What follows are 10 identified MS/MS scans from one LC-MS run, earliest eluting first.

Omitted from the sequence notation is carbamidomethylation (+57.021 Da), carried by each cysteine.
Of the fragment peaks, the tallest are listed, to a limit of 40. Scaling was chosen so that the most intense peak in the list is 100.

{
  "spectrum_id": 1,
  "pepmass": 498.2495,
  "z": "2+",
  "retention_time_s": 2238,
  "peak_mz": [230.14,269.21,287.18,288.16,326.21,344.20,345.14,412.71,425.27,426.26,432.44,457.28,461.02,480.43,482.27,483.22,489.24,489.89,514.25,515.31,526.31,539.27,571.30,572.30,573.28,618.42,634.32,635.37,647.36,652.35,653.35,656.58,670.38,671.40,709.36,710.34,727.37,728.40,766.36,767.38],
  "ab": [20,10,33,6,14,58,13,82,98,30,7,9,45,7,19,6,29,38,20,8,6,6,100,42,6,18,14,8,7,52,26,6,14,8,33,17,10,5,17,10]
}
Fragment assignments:
y3: 230.14
b4: 269.21
y4: 287.18
b5: 326.21
y5: 344.20
b6: 425.27
b6 M+1: 426.26
y6: 457.28
b7: 482.27
b7 M+1: 483.22
p-H2O(2+): 489.24
y7: 514.25
y7 M+1: 515.31
b8: 539.27
y8: 571.30
y8 M+1: 572.30
b9-H2O: 634.32
b9: 652.35
b9 M+1: 653.35
y9: 670.38
b10: 709.36
b10 M+1: 710.34
y10: 727.37
y10 M+1: 728.40
b11: 766.36
b11 M+1: 767.38
Proposed peptide: GGPGGVGGLGGPGG (confidence 0.99)
Molecular formula: C41H66N14O15
Error: +1.2 ppm
Organism: Homo sapiens

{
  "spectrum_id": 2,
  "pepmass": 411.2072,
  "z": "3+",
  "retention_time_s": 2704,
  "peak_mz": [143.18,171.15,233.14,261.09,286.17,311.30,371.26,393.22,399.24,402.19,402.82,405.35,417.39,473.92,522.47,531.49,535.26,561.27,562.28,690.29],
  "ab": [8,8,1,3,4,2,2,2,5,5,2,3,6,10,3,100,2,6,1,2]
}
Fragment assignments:
a2: 143.18
b2: 171.15
b3: 286.17
a4: 371.26
b4: 399.24
p-H2O(3+): 405.35
y8(2+): 417.39
y9(2+): 473.92
y10-H2O(2+): 522.47
y10(2+): 531.49
Proposed peptide: GLDLPDGGHLTH (confidence 0.90)
Molecular formula: C53H82N16O18
Error: +0.4 ppm

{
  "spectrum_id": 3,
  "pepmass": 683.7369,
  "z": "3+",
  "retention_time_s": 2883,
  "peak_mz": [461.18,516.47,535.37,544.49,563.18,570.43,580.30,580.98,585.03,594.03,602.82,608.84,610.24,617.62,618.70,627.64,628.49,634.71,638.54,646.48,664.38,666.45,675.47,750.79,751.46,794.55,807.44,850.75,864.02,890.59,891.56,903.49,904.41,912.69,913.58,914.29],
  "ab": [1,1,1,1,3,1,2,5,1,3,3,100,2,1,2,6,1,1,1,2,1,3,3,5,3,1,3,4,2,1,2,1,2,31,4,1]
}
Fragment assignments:
y9(2+): 580.30
y15(3+): 608.84
y5: 675.47
y12(2+): 750.79
Proposed peptide: LLPILPKDKKEVEIREE (confidence 0.90)
Molecular formula: C93H161N23O28
Error: +0.4 ppm
Organism: Homo sapiens

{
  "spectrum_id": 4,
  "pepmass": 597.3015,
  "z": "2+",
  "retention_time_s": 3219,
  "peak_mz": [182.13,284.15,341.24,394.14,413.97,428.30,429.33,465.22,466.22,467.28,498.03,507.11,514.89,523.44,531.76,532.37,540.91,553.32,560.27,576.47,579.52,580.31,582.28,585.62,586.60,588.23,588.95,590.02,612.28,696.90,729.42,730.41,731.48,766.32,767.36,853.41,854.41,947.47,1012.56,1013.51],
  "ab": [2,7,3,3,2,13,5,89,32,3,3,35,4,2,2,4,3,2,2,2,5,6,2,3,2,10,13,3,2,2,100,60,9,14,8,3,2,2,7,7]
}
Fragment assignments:
y1: 182.13
b3: 341.24
b4: 428.30
b4 M+1: 429.33
y4: 465.22
y4 M+1: 466.22
b10(2+): 507.11
b6: 582.28
p-H2O(2+): 588.23
y5: 612.28
b7: 729.42
b7 M+1: 730.41
y7: 766.32
y7 M+1: 767.36
y8: 853.41
y8 M+1: 854.41
b10: 1012.56
Proposed peptide: RLASPGFPGEY (confidence 0.99)
Molecular formula: C55H80N14O16
Error: +0.6 ppm
Organism: Homo sapiens

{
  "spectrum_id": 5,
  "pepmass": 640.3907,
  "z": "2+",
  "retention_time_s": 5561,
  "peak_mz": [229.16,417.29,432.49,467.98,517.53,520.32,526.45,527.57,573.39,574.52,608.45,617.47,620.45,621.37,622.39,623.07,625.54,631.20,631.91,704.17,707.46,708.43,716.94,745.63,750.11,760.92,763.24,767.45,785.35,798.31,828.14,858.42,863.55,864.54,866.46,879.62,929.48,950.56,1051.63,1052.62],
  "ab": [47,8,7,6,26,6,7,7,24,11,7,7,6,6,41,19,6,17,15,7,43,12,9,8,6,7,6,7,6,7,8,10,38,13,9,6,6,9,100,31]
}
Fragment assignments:
y2: 229.16
y4: 417.29
b10(2+): 526.45
y6: 573.39
y6 M+1: 574.52
b5: 608.45
p-H2O(2+): 631.20
b6: 707.46
b6 M+1: 708.43
y8-H2O: 767.45
y8: 785.35
b8: 863.55
b8 M+1: 864.54
b9: 950.56
b10: 1051.63
b10 M+1: 1052.62
Proposed peptide: RLPQLVGVSTPL (confidence 0.99)
Molecular formula: C58H102N16O16
Error: +0.7 ppm
Organism: Homo sapiens

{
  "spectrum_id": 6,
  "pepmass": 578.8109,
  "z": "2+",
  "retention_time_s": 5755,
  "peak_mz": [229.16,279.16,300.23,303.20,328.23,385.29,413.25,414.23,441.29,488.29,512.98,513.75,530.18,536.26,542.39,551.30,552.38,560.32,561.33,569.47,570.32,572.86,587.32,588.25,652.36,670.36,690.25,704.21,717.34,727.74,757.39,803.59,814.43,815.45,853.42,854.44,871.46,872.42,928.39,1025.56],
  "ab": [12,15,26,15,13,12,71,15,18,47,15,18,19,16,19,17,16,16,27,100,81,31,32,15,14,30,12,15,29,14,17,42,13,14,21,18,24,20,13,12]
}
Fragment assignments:
y3-NH3: 229.16
y4: 303.20
y7: 530.18
b8-H2O: 551.30
p-H2O(2+): 569.47
y8: 587.32
y8 M+1: 588.25
y10: 757.39
y11: 814.43
b12: 853.42
y12: 871.46
Proposed peptide: GGGLGGGLGGGLGGGL as its M+1 isotope (confidence 0.90)
Molecular formula: C48H82N16O17
Organism: Homo sapiens

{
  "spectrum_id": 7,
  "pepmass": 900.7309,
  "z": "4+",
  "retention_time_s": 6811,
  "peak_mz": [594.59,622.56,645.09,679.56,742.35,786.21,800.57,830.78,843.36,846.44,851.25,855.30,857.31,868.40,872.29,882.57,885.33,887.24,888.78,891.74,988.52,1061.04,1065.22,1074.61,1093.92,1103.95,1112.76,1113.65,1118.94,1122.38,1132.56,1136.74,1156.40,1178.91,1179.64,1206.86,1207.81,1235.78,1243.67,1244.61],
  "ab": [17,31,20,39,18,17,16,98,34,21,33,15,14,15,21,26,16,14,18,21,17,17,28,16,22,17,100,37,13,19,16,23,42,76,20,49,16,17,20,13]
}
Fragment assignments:
b11(2+): 594.59
y12(2+): 622.56
b12(2+): 645.09
y22(3+): 742.35
b16(2+): 843.36
b8: 846.44
b17(2+): 872.29
y8: 891.74
y9: 988.52
b32(3+): 1061.04
b10: 1074.61
y22(2+): 1112.76
b22(2+): 1122.38
y23(2+): 1156.40
b23(2+): 1178.91
y24(2+): 1206.86
y12: 1243.67
y12 M+1: 1244.61
Proposed peptide: HIQIPSGIVEITSPNVGTDGRALPGTPVASSQPRF as its M+1 isotope (confidence 0.90)
Molecular formula: C158H256N46O50
Organism: Homo sapiens

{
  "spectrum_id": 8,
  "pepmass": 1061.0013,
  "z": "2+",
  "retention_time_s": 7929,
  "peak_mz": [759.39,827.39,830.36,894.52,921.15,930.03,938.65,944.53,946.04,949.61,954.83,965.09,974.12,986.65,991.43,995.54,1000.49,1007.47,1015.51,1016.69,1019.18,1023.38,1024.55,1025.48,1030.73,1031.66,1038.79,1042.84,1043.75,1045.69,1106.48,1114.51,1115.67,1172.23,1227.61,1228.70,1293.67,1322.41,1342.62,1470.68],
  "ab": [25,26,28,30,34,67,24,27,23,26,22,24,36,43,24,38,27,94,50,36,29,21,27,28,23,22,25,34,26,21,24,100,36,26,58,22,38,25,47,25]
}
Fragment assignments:
b7: 759.39
b8: 830.36
y8: 894.52
b18(2+): 930.03
b9: 944.53
b19(2+): 995.54
y9: 1007.47
b10: 1015.51
b10 M+1: 1016.69
y10: 1106.48
b11: 1114.51
b11 M+1: 1115.67
b12: 1227.61
b12 M+1: 1228.70
b13: 1342.62
b15: 1470.68
Proposed peptide: RAETSDVANAVLDGADCIML (confidence 0.99)
Molecular formula: C86H145N25O33S2
Error: +0.1 ppm
Organism: Homo sapiens

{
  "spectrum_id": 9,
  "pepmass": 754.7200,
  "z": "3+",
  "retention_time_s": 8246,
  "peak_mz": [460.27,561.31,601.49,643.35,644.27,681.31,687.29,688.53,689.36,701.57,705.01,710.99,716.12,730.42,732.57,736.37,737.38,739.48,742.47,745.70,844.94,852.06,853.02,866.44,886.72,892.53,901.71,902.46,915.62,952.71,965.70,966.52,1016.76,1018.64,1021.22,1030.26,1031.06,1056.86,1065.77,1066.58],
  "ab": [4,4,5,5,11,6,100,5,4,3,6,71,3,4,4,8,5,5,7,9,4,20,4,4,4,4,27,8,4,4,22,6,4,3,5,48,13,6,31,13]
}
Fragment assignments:
y4: 460.27
b6: 643.35
b7: 730.42
b16(2+): 852.06
b17(2+): 901.71
y8: 915.62
b18(2+): 965.70
b19(2+): 1030.26
b20(2+): 1065.77
Proposed peptide: LLDEATSALDTESEKVVQEAL as its M+1 isotope (confidence 0.90)
Molecular formula: C96H161N23O39

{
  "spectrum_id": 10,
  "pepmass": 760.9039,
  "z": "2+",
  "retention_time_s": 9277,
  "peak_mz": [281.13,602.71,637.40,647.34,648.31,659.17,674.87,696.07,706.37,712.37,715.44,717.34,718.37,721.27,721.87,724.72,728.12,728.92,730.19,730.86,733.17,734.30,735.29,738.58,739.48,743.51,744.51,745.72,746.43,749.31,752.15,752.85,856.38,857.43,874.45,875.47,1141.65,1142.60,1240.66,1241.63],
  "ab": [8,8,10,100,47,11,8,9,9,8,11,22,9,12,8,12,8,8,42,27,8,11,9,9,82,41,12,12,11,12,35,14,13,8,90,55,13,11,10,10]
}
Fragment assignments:
y2: 281.13
y6: 647.34
y6 M+1: 648.31
b6: 718.37
y7: 746.43
p-H2O(2+): 752.15
p-NH3(2+): 752.85
b8-H2O: 856.38
b8: 874.45
b8 M+1: 875.47
b11: 1141.65
b11 M+1: 1142.60
b12: 1240.66
b12 M+1: 1241.63
Proposed peptide: ILQDFTGVPAVVDF (confidence 0.90)
Molecular formula: C72H109N15O21
Error: +0.7 ppm
Organism: Homo sapiens

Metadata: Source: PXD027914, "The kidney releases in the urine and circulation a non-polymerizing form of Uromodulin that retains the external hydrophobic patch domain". The analysed material came from Homo sapiens. Sample details: method: Orbitrap Fusion Lumos, chymotrypsin digest, CID. Digestion enzyme: chymotrypsin. The fragmentation method was CID. Fragment tolerance: 0.5 m/z.